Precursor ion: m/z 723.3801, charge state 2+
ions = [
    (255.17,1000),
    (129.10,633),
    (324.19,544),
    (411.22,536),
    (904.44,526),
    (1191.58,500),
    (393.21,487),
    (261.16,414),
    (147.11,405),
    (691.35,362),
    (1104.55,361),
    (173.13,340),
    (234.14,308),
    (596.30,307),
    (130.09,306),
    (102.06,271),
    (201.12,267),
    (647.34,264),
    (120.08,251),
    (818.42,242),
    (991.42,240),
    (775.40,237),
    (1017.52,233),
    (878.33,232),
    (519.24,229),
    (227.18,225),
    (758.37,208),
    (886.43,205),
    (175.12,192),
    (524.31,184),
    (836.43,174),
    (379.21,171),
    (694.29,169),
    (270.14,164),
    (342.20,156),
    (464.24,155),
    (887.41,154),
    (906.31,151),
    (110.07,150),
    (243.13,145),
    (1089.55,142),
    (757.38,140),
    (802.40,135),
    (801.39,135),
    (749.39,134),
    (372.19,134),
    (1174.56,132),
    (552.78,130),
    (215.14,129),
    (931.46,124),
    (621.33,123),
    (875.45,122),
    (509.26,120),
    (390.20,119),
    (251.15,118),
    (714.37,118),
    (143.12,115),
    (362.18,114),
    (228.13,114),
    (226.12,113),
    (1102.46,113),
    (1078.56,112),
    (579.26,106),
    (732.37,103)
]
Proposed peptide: [Formyl]-IISSIEQKEENK
Estimated confidence: 90%
Modified residues: formylation on the N-terminus | Elemental formula: C61H104N16O24 | Explained intensity: 64% | From protein: 14-3-3 protein epsilon (YWHAE, P62258) | Species: Homo sapiens
Ion assignments:
imm(E)	102.06
y1-H2O	129.10
y1-NH3	130.09
y1	147.11
internal IS-CO	173.13
internal IS	201.12
internal IE-CO	215.14
a2	227.18
internal IE	243.13
b2	255.17
y2	261.16
b3-H2O	324.19
b3	342.20
y3-H2O	372.19
y3	390.20
b4-H2O	411.22
y8++	509.26
y4	519.24
b5-H2O	524.31
y9++	552.78
y10++	596.30
y5	647.34
prec-H2O++	714.37
y6-H2O	757.38
y6-NH3	758.37
y6	775.40
y7-H2O	886.43
y7-NH3	887.41
y7	904.44
y8	1017.52
y9	1104.55
y10-NH3	1174.56
y10	1191.58

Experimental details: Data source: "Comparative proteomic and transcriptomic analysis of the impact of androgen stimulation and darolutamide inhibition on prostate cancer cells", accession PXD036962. Sample origin: Homo sapiens. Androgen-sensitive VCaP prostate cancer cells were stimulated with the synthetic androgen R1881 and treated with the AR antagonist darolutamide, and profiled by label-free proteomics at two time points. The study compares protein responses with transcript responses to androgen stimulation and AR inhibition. Sample conditions: strain: VCaP; material: prostate cancer cell line. The peptides come from proteins digested with trypsin. MS instrument: Q Exactive Plus | fragmentation: HCD.